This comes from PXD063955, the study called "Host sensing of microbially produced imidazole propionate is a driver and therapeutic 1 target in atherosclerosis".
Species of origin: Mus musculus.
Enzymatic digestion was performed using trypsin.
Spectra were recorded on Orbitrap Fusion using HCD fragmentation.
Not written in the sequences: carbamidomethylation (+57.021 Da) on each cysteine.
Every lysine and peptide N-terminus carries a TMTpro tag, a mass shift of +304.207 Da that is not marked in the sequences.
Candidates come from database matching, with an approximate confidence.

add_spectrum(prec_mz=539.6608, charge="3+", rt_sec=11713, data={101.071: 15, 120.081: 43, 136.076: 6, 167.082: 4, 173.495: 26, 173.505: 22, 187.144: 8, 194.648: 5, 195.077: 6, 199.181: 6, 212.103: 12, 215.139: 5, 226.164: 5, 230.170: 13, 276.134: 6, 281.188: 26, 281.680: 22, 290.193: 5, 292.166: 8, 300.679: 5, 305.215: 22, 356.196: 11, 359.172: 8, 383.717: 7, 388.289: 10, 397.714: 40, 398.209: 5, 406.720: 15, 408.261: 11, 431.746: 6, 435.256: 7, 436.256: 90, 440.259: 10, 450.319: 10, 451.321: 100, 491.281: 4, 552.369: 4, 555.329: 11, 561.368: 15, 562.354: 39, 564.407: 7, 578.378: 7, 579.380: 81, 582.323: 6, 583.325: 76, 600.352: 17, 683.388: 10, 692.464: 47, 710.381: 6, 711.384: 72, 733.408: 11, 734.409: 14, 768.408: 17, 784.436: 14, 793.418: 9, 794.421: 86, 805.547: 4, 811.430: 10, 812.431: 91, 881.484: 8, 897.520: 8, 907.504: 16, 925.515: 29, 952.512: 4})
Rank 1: MFQTLIQK
Match confidence: 0.99
Next best: none close
Molecular formula: C62[13C]14H127N13[15N]4O18S
Precursor error: -0.7 ppm
Explained intensity: 70%
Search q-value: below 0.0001
Protein match: ATP synthase F(0) complex subunit j, mitochondrial (Atp5mj, P56379)
Position in protein: 1-8
Taxon: Mus musculus
Measured neutral mass: 1615.961 Da
Peak assignments: 451.321 = y1, 812.431 = b4, 436.256 = b1, 794.421 = b4-H2O, 579.380 = y2, 583.325 = b2, 711.384 = b3, 692.464 = y3, 120.081 = imm. F, 562.354 = y2-NH3, 925.515 = b5, 305.215 = cleaved tag, 281.680 = y2-NH3 2+, 907.504 = b5-H2O, 101.071 = imm. Q, 561.368 = y2-H2O, 784.436 = a4, 555.329 = a2, 408.261 = a1, 683.388 = a3, 187.144 = internal TL-CO, 897.520 = a5, 276.134 = internal FQ, 226.164 = y1 2+, 290.193 = y2 2+, 215.139 = internal TL, 805.547 = y4